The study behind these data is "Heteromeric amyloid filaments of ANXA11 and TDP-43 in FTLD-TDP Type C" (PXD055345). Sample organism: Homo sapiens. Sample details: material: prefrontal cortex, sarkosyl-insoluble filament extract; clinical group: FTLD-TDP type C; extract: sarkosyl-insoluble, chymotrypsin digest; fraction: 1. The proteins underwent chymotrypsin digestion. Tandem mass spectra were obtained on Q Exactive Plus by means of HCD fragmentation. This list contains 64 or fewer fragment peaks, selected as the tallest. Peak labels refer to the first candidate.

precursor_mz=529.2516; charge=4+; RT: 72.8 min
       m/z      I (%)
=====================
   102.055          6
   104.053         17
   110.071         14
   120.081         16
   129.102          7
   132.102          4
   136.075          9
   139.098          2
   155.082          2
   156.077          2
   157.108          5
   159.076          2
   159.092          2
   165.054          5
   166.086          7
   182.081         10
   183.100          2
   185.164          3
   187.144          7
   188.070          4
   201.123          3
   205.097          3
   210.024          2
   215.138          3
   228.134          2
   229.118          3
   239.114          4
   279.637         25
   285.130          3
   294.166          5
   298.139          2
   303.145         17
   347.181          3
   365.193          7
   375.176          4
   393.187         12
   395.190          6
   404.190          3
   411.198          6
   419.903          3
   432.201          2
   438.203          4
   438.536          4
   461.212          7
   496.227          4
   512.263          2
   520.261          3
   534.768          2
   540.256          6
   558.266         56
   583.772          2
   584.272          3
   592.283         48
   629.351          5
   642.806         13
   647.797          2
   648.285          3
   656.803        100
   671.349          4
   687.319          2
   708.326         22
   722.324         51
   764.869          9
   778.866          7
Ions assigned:
- 166.086: y1 +F
- 303.145: y2 +H
- 404.190: y3 +T
- 461.212: y4 +G
- 558.266: y5 +P
- 279.637: y5++
- 671.349: y6 +L
- 294.166: b2 +RH
- 520.261: b4 +PE
- 534.768: b9++
- 592.283: b10++ +D
- 395.190: b10+++
- 656.803: b11++ +E
- 438.203: b11+++
- 722.324: b12++ +M
- 778.866: b13++ +L
- 540.256: y5-H2O
- 583.772: b10-NH3++
- 647.797: b11-H2O++
- 648.285: b11-NH3++
- 155.082: internal PG
- 159.076: internal GT
- 239.114: internal TH
- 298.139: internal PEA
- 393.187: internal PGTH
- 102.055: imm E
- 104.053: imm M
- 110.071: imm H
- 120.081: imm F
- 438.536: b11+++ isotope
- 584.272: b10-NH3++ isotope
Ranking:
1. RHPEARSSFDEMLPGTHF [0.99]
Modified residues: none | Formula: C92H136N28O28S | Error: -1.3 ppm | Cleavages seen: 11 of 17 | Source protein: 2-oxoglutarate dehydrogenase complex component E1 (OGDH, Q02218) | Residues: 864-881 | Taxon: Homo sapiens | Observed mass: 2112.977 Da